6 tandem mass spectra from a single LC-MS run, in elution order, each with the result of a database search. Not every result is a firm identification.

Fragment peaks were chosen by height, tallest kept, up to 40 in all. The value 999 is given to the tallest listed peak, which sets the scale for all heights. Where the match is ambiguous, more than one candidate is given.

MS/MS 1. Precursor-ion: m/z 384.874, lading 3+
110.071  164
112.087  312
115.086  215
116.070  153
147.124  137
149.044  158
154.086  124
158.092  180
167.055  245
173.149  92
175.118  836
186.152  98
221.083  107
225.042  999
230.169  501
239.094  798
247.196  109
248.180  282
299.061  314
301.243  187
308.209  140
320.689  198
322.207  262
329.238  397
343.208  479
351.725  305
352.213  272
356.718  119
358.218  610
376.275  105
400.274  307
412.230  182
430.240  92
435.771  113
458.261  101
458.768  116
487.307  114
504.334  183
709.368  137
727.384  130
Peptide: [+229.1629]-VASRS[+79.9663]PAR (prob. 0.98)
Explained intensity: 40% | Bonds covered: 6 of 7 | Organism: Homo sapiens
Interpreted peaks: [(175.118, "y1"), (343.208, "y3"), (329.238, "b1"), (400.274, "b2"), (487.307, "b3"), (322.207, "b4^2"), (158.092, "y1-17"), (412.230, "y4-98"), (356.718, "b5-98^2"), (301.243, "a1"), (352.213, "precursor-98^3"), (112.087, "imm R-17"), (230.169, "intact tag")]

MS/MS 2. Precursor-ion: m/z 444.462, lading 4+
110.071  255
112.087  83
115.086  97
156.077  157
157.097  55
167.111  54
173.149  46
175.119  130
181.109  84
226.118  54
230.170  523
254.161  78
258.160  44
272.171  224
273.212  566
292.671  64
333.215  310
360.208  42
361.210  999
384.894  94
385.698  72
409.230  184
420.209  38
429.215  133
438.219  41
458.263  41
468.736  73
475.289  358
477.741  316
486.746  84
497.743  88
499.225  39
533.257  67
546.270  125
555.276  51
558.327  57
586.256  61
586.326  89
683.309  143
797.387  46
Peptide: [+229.1629]-MPQPSSGRES[+79.9663]PRH (prob. 0.75); else [+229.1629]-MPQPS[+79.9663]SGRESPRH (prob. 0.10); else [+229.1629]-MPQPSS[+79.9663]GRESPRH (prob. 0.10)
Same sequence; the site is what is uncertain.
Organism: Homo sapiens
Interpreted peaks under the best match: [(156.077, "y1"), (409.230, "y3"), (361.210, "b1"), (458.263, "b2"), (586.326, "b3"), (497.743, "y9-98^2"), (546.270, "y10-98^2"), (586.256, "y10-18^2"), (333.215, "a1"), (558.327, "a3"), (110.071, "imm H"), (112.087, "imm R-17"), (230.170, "intact tag")]

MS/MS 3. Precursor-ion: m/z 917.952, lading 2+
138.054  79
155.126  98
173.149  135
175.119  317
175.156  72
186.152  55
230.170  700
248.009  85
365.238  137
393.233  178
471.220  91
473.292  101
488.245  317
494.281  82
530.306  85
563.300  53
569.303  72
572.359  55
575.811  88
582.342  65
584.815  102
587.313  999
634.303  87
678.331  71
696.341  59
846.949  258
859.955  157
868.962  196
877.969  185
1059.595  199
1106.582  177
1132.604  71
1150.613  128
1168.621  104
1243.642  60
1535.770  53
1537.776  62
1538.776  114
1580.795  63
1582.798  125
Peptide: [+229.1629]-YTS[+79.9663]DK[+229.1629]DVPSER (prob. 0.99)
Explained intensity: 64% | Bonds covered: 6 of 10 | Organism: Homo sapiens
Interpreted peaks: [(175.119, "y1"), (488.245, "y4"), (587.313, "y5"), (1059.595, "y7"), (530.306, "y7^2"), (393.233, "b1"), (494.281, "b2"), (471.220, "y4-17"), (569.303, "y5-18"), (1243.642, "y9-98"), (563.300, "b3-98"), (678.331, "b4-98"), (1150.613, "b6-98"), (575.811, "b6-98^2"), (365.238, "a1"), (868.962, "precursor-98^2"), (473.292, "int. DK[+229.1629]"), (572.359, "int. K[+229.1629]DV"), (230.170, "intact tag")]

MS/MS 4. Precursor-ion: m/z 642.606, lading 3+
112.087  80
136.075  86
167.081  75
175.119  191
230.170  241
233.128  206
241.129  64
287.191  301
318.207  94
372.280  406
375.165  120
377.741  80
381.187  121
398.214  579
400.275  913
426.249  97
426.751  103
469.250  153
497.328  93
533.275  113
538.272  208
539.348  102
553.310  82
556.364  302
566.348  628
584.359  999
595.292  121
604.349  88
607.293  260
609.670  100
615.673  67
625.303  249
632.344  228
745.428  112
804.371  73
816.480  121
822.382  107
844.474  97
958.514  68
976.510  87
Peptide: [+229.1629]-GLPSPYNM[+15.9949]SS[+79.9663]APGS[+79.9663]R (prob. 0.50); else [+229.1629]-GLPSPYNM[+15.9949]S[+79.9663]SAPGS[+79.9663]R (prob. 0.50)
Same sequence; the site is what is uncertain.
Organism: Homo sapiens
Interpreted peaks under the best match: [(175.119, "y1"), (287.191, "b1"), (400.275, "b2"), (497.328, "b3"), (584.359, "b4"), (844.474, "b6"), (958.514, "b7"), (398.214, "y4-98"), (469.250, "y5-98"), (566.348, "b4-18"), (372.280, "a2"), (556.364, "a4"), (816.480, "a6"), (375.165, "int. PYN"), (112.087, "imm R-17"), (136.075, "imm Y"), (230.170, "intact tag")]

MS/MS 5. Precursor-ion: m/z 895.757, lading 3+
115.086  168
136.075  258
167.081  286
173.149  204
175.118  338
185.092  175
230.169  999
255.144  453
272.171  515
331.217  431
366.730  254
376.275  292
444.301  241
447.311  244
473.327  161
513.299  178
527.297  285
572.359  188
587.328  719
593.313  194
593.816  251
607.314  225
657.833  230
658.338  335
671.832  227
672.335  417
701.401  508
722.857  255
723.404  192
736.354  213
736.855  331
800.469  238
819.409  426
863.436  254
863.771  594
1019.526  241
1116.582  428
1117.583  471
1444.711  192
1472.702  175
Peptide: [+229.1629]-ERPQLAEC[+57.0215]EEPSIYS[+79.9663]PAFPR (prob. 0.90)
Explained intensity: 53% | Bonds covered: 7 of 19 | Organism: Homo sapiens
Interpreted peaks: [(175.118, "y1"), (272.171, "y2"), (587.328, "y5"), (527.297, "b7^2"), (607.314, "b8^2"), (671.832, "b9^2"), (736.354, "b10^2"), (255.144, "y2-17"), (819.409, "y7-98"), (1019.526, "y9-98"), (1116.582, "y10-98"), (723.404, "b4-17"), (331.217, "a1"), (136.075, "imm Y"), (230.169, "intact tag"), (736.855, "b10^2 M+1"), (1117.583, "y10-98 M+1")]

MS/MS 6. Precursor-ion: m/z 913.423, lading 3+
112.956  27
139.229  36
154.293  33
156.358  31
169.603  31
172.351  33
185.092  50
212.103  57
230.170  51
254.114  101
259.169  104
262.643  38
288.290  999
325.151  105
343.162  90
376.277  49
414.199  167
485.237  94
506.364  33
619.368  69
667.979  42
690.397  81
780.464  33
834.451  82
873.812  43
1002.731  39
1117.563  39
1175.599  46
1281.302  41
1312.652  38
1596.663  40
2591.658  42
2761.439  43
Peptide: [+42.0106]-AASAAAASAAAASAASGS[+79.9663]PGPGEGSAGGEK[+229.1629] (prob. 0.65); else [+42.0106]-AASAAAASAAAASAAS[+79.9663]GSPGPGEGSAGGEK[+229.1629] (prob. 0.10); else [+42.0106]-AASAAAASAAAAS[+79.9663]AASGSPGPGEGSAGGEK[+229.1629] (prob. 0.10)
Same sequence; the site is what is uncertain.
Organism: Homo sapiens
Interpreted peaks under the best match: [(376.277, "y1"), (619.368, "y4"), (690.397, "y5"), (834.451, "y7"), (1117.563, "y10"), (185.092, "b2"), (343.162, "b4"), (414.199, "b5"), (485.237, "b6"), (254.114, "b3-18"), (325.151, "b4-18"), (212.103, "int. GPG"), (230.170, "intact tag")]

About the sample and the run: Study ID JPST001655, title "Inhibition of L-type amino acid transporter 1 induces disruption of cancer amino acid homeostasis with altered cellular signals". Organism(s): Homo sapiens. Sample conditions: material: biliary tract cancer cells; strain: KKU-100; time: 15 min; extract: Fe(III)-IMAC phosphopeptide enrichment. Proteins were subjected to digestion with trypsin. Mass spectrometer used: Q Exactive.